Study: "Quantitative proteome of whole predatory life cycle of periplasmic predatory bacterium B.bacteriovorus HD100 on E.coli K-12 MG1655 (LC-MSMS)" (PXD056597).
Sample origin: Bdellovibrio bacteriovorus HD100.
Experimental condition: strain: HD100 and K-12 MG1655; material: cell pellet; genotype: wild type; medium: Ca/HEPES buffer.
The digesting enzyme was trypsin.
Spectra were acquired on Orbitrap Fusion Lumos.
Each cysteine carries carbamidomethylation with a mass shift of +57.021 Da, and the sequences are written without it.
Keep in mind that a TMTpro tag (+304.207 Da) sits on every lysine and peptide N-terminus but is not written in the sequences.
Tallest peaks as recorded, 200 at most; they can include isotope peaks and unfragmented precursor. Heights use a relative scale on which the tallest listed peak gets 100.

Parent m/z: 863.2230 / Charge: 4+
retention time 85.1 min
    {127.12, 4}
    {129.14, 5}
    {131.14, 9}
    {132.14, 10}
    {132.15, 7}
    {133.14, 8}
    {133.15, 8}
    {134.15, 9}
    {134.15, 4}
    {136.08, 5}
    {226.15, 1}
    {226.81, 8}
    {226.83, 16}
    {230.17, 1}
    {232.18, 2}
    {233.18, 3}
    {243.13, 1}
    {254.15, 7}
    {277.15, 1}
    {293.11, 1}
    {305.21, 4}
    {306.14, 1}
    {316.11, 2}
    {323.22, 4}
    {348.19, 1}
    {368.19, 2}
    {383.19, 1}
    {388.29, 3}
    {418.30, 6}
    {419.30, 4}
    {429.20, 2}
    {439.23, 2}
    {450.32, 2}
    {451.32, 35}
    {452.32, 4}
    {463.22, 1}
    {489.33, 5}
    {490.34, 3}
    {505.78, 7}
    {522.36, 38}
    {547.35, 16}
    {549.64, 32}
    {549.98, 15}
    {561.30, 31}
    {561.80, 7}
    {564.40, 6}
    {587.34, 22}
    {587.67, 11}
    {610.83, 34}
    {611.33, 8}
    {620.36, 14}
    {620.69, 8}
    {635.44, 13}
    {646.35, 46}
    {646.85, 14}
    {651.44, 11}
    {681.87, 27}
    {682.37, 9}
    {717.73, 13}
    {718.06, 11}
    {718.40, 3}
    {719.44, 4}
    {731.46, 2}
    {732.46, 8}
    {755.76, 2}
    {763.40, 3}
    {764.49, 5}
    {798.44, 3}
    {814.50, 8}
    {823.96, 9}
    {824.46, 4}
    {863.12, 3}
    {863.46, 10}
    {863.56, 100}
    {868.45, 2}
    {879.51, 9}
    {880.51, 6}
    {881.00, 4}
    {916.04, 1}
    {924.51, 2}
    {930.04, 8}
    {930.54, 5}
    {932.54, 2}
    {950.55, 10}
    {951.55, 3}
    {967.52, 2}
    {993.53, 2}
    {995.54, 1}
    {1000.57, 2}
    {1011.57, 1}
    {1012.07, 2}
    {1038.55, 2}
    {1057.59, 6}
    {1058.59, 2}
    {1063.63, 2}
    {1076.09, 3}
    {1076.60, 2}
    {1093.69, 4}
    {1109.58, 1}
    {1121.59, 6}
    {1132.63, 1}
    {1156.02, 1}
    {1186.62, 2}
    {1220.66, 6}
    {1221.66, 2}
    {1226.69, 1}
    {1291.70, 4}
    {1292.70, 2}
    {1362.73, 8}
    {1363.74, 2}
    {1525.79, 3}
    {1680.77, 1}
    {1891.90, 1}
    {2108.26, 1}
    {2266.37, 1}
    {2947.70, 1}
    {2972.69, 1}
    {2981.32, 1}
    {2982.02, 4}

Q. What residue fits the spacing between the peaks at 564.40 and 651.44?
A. The two peaks differ by 87.04; this matches serine (S), residue mass 87.03.

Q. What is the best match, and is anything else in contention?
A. KLQDPFGHDLVYELEGGEYSLK
ID confidence: 0.95

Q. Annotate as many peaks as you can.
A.
451.32 y(1)
549.64 b(9)^3
587.34 b(10)^3
547.35 b(4)^2
549.98 b(9)^3 13C
620.36 b(11)^3
717.73 b(13)^3
718.06 b(13)^3 13C
587.67 b(10)^3 13C
651.44 y(3)
132.14 reporter ion
134.15 reporter ion
131.14 reporter ion
823.96 b(9)^2
133.14 reporter ion
620.69 b(11)^3 13C
133.15 reporter ion
930.04 b(11)^2
814.50 y(4)
132.15 reporter ion
564.40 y(2)
1057.59 y(7)
129.14 reporter ion
930.54 b(11)^2 13C
136.08 imm. Y
452.32 y(1) 13C
305.21 intact tag
134.15 reporter ion
1093.69 b(4)
824.46 b(9)^2 13C
127.12 reporter ion
1076.09 b(13)^2
798.44 b(15)^3
718.40 b(13)^3 13C2
1000.57 y(6)
1076.60 b(13)^2 13C
1186.62 y(8)
429.20 internal ELEG
1058.59 y(7) 13C
1012.07 b(12)^2 13C
1132.63 b(14)^2
1011.57 b(12)^2

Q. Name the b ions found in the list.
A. b4, b9, b10, b11, b12, b13, b14 and b15.

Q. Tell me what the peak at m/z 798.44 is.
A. m/z 798.44: b(15)^3, the first 15 residues (KLQDPFGHDLVYELE), charge 3+.

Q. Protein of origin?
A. Type II secretion system core protein G (Bd1591, Q6MMN5), residues 92 to 113.